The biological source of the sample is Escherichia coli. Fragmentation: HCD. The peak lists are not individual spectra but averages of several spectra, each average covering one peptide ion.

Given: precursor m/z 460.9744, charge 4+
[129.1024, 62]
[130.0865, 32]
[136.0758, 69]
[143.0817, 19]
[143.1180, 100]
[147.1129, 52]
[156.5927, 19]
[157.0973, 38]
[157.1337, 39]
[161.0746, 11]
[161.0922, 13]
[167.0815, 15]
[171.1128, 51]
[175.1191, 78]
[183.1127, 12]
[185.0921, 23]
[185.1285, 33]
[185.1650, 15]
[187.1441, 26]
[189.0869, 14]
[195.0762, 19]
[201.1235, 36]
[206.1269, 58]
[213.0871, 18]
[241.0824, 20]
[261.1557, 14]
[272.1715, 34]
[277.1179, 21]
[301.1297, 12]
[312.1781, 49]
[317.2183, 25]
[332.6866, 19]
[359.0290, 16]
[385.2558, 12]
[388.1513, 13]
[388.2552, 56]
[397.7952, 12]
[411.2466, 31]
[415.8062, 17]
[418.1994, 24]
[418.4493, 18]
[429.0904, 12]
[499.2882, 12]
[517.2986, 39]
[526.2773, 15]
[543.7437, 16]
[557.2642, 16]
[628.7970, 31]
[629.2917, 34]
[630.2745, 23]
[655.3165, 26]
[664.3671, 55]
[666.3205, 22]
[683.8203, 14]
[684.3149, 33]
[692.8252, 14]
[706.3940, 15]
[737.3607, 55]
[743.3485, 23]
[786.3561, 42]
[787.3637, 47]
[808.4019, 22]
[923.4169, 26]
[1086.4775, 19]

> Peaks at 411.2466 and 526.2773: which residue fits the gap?
The peaks are 115.0307 apart, matching aspartate (D) with residue mass 115.0269.

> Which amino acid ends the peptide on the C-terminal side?
Arginine, i.e. R.

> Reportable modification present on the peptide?
Yes. Modification list: carbamylation on K7.

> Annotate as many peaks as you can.
175.12 y1+ +R, 312.18 y2+ +H, 156.59 y2++, 411.25 y3+ +V, 206.13 y3++, 526.28 y4+ +D, 655.32 y5+ +E, 786.36 y6+ +M, 923.42 y7+ +H, 1086.48 y8+ +Y, 543.74 y8++, 629.29 y9++ +K(carb), 787.36 y12++ +STQ, 418.45 y13++++ +P, 171.11 b2+ +VA, 684.31 y10-H2O++, 143.12 a2+, 136.08 Y immonium

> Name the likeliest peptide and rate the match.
{"VAPSTQK(carb)YHMEDVHR": "fairly confident"}